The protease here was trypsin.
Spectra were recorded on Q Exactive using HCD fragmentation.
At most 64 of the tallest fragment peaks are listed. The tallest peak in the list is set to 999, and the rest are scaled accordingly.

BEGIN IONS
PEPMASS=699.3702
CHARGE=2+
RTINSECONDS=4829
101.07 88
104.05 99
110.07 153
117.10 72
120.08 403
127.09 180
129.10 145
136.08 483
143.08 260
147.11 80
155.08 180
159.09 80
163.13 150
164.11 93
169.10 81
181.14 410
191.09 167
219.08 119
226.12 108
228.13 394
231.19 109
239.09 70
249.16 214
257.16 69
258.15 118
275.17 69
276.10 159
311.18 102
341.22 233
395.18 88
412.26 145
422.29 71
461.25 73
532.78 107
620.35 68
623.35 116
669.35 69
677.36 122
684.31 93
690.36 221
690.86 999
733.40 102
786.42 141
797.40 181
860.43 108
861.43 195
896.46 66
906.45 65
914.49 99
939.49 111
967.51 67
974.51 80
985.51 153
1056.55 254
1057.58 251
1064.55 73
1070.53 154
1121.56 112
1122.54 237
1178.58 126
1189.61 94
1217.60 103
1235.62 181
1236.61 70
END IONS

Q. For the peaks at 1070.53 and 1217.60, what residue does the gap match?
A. That is a gap of 147.07, so it matches phenylalanine (F) (residue mass 147.07).

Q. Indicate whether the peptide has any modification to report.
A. Yes, it has a heavy SILAC label on R1 and a heavy SILAC label on R11.

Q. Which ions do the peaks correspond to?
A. 181.14 y1 +R(+6.02) | 906.45 y7 | 1122.54 y9 +SE | 1235.62 y10 +I | 620.35 b5 | 939.49 b8 +FTA | 1070.53 b9 +M | 1217.60 b10 +F | 163.13 y1-H2O | 164.11 y1-NH3 | 311.18 y2-NH3 | 461.25 b8-H2O 2+ | 1189.61 a10 | 690.36 prec-H2O 2+ | 690.86 prec-NH3 2+ | 101.07 imm Q | 104.05 imm M | 120.08 imm F

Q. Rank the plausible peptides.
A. R(+6.02)ISEQFTAMFR(+6.02), 0.90

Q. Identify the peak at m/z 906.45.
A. That peak, m/z 906.45, is y7: the last 7 residues (QFTAMFR), charge 1+.